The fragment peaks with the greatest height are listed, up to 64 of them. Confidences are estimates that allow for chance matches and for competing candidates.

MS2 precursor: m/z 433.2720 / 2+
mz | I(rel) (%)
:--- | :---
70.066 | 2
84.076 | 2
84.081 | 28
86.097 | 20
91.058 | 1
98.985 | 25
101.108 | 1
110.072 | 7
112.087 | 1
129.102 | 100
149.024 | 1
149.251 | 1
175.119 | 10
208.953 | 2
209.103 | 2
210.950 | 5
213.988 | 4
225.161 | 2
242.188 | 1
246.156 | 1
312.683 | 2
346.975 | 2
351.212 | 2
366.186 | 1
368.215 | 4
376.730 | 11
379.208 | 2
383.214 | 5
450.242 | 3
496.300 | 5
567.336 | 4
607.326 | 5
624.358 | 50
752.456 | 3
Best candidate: LKGAIHAR
Confidence in the match: 99%
Molecular formula: C38H68N14O9
Monoisotopic mass: 864.5294 Da
Matched intensity: 53%
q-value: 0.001
Source protein: Phenylalanine--tRNA ligase beta subunit (pheT, N0AZK7)
Location: 280-287
Neutral mass: 864.529 Da
Order taken from the database: none
Interpreted peaks:
175.119  y(1)
246.156  y(2)
383.214  y(3)
496.300  y(4)
567.336  y(5)
624.358  y(6)
312.683  y(6)++
752.456  y(7)
376.730  y(7)++
242.188  b(2)
366.186  y(3)-NH3
607.326  y(6)-NH3
368.215  y(7)-NH3++
225.161  b(2)-NH3
209.103  HA internal
379.208  GAIH internal
84.081  imm(K-NH3)
86.097  imm(L/I)
101.108  imm(K)
110.072  imm(H)
112.087  imm(R-NH3)

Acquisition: The sample material stems from Hyphomicrobium sp. MC8b. Recorded for this sample: strain: MC8b; material: cells; medium: mineral minimal medium; time: exponential phase; genome: PRJEB40967. Digestion of the proteins employed trypsin. Measurements were performed with Q Exactive HF as the instrument.